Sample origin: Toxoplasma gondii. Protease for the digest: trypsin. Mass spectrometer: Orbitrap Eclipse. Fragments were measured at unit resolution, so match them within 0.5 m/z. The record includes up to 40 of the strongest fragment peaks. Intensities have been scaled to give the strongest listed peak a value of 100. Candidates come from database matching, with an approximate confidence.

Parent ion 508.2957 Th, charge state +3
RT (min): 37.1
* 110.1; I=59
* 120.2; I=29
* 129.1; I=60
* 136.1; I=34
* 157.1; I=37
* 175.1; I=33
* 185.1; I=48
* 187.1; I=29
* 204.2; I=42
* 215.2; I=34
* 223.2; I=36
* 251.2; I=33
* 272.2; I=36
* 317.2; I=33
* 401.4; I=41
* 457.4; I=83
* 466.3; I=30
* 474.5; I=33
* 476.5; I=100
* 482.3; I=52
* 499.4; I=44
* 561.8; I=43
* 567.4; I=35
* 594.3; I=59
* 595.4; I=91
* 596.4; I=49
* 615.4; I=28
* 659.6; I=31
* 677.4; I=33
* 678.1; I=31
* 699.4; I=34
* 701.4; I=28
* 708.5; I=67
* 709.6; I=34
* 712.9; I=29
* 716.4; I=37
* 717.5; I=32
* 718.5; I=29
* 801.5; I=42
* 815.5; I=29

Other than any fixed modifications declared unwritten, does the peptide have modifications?
No, nothing to report.

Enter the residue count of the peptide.
15 residues.

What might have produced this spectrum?
NRPNILVTGTPGVGK
Confidence: 99%

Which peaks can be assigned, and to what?
y2-NH3 = 187.1; y2 = 204.2; y5 = 457.4; b4 = 482.3; b5 = 595.4; y7 = 615.4; b6 = 708.5; b6 M+1 = 709.6; y8 = 716.4; y9 = 815.5

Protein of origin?
Adenylate kinase isoenzyme 6 homolog (TGME49_233400, A0A125YXY7), residues 3 to 17.

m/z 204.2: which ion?
Peak at m/z 204.2, assigned y2: the last 2 residues (GK), charge 1+.